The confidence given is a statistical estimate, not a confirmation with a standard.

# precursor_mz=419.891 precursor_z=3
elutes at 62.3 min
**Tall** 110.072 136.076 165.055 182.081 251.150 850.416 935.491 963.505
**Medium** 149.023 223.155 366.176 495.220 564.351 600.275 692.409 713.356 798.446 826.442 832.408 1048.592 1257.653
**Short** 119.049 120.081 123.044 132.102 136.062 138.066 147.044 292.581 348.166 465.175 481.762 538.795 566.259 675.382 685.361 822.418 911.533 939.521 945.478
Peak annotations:
mz,ion
182.081,y1
564.351,y4
692.409,y5
251.150,b2
366.176,b3
495.220,b4
566.259,b5
850.416,b7
963.505,b8
538.795,b9++
675.382,y5-NH3
348.166,b3-H2O
832.408,b7-H2O
223.155,a2
822.418,a7
1257.653,prec
110.072,Imm-H
136.076,Imm-Y
Shortlist:
1) HLDEAQRLLY | 0.99
Modified residues: none
Elemental formula: C56H88N16O17
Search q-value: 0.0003
Stretches of unproven order: H1-L2

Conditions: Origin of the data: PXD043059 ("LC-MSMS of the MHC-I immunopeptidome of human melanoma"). The analysed material came from Homo sapiens. Recorded for this sample: extract: MHC class I immunoprecipitated peptides. Digestion enzyme: none used. Acquisition instrument: orbitrap.